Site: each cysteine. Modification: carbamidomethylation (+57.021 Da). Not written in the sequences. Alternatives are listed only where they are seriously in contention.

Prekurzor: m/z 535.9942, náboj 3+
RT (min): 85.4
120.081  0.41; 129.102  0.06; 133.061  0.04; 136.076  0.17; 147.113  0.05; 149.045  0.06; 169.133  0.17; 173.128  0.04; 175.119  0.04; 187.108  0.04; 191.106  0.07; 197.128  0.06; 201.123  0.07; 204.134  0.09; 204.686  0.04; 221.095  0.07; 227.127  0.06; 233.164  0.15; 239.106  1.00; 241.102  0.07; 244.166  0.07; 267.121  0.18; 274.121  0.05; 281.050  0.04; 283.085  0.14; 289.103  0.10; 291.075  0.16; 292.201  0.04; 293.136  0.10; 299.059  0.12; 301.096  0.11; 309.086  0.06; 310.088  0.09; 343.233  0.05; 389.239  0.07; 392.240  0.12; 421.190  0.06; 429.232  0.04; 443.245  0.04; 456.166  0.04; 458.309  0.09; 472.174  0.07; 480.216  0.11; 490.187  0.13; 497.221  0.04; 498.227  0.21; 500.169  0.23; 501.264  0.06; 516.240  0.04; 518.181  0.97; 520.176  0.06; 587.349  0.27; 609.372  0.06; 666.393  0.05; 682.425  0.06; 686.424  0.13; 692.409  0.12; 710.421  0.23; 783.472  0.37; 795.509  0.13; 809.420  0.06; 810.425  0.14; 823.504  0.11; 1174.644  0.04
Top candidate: LRPLETLPVEGLIR
Confidence: 99%
Not ruled out: none in contention
Mods: none
Formula: C73H128N20O20
Monoisotopic mass: 1604.9614 Da
Matched intensity: 21%
Bond coverage: 7 of 13
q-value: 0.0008
Source protein: Cytoplasmic dynein 1 heavy chain 1 (DYNC1H1, Q14204)
Location: 2810-2823
Protein's organism: Homo sapiens
Neutral mass: 1604.961 Da
Termini: one end was not made by the enzyme
Residues the ladder does not order: L1-E5, G11-I13
Peak labels:
120.081  0.41 unknown; 129.102  0.06 unknown; 133.061  0.04 unknown; 136.076  0.17 unknown; 147.113  0.05 unknown; 149.045  0.06 unknown; 169.133  0.17 unknown; 173.128  0.04 unknown; 175.119  0.04 y1; 187.108  0.04 unknown; 191.106  0.07 unknown; 197.128  0.06 unknown; 201.123  0.07 unknown; 204.134  0.09 unknown; 204.686  0.04 unknown; 221.095  0.07 unknown; 227.127  0.06 unknown; 233.164  0.15 unknown; 239.106  1.00 unknown; 241.102  0.07 unknown; 244.166  0.07 unknown; 267.121  0.18 unknown; 274.121  0.05 unknown; 281.050  0.04 unknown; 283.085  0.14 unknown; 289.103  0.10 unknown; 291.075  0.16 unknown; 292.201  0.04 unknown; 293.136  0.10 unknown; 299.059  0.12 unknown; 301.096  0.11 unknown; 309.086  0.06 unknown; 310.088  0.09 unknown; 343.233  0.05 unknown; 389.239  0.07 unknown; 392.240  0.12 y7^2; 421.190  0.06 unknown; 429.232  0.04 unknown; 443.245  0.04 unknown; 456.166  0.04 unknown; 458.309  0.09 y4; 472.174  0.07 unknown; 480.216  0.11 unknown; 490.187  0.13 unknown; 497.221  0.04 unknown; 498.227  0.21 unknown; 500.169  0.23 unknown; 501.264  0.06 unknown; 516.240  0.04 unknown; 518.181  0.97 unknown; 520.176  0.06 unknown; 587.349  0.27 y5; 609.372  0.06 b5; 666.393  0.05 unknown; 682.425  0.06 a6; 686.424  0.13 y6; 692.409  0.12 b6-18; 710.421  0.23 b6; 783.472  0.37 y7; 795.509  0.13 a7; 809.420  0.06 unknown; 810.425  0.14 unknown; 823.504  0.11 b7; 1174.644  0.04 unknown

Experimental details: Sample from Homo sapiens. Sample details: strain: SMS-CTR; material: rhabdomyosarcoma cell line; genotype: HRAS Q61K mutant; extract: multiplexed kinase inhibitor bead enrichment. The digestion used trypsin. The instrument was Q Exactive HF, and the fragmentation method was HCD.